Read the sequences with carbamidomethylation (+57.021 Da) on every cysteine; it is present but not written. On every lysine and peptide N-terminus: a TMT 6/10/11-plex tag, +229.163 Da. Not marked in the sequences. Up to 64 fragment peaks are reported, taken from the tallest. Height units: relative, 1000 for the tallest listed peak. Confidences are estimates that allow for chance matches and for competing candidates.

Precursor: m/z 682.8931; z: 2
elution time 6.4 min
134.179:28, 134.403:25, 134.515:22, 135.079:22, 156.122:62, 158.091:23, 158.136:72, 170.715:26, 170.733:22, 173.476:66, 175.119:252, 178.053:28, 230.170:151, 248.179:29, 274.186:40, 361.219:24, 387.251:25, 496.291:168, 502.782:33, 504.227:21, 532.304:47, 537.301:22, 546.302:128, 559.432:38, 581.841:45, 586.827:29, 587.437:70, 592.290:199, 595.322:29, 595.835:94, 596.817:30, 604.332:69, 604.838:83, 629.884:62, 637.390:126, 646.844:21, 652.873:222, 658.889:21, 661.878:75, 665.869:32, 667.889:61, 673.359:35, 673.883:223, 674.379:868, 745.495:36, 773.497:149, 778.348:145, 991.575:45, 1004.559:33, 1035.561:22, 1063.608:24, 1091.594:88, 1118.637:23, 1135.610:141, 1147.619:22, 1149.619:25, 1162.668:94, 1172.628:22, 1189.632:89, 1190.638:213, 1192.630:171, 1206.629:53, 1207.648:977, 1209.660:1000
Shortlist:
1. KGEACSVR	fairly high, 95%
Modified residues: only the fixed ones
Calculated monoisotopic mass: 1363.7648 Da
Error: +5.0 ppm
Bonds covered: 5 of 7
Species: Chlamydomonas reinhardtii
Assigned peaks: 158.091 is y1-NH3+ | 175.119 is y1+ | 230.170 is tag ion | 274.186 is y2+ | 361.219 is y3+ | 502.782 is b5++ | 504.227 is y4-NH3+ | 537.301 is b6-H2O++ | 546.302 is b6++ | 559.432 is a1+ | 586.827 is b7-H2O++ | 587.437 is b1+ | 592.290 is y5+ | 595.835 is b7++ | 673.883 is precursor-H2O++ | 674.379 is precursor-NH3++ | 745.495 is a3+ | 773.497 is b3+ | 778.348 is y7+ | 1004.559 is b5+ | 1091.594 is b6+ | 1162.668 is a7+ | 1172.628 is b7-H2O+ | 1190.638 is b7+

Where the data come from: The sample originates from Chlamydomonas reinhardtii. Sample conditions: material: extracellular vesicles from culture medium. Protein digestion was performed with trypsin. Instrument: Orbitrap Fusion (fragmentation by HCD).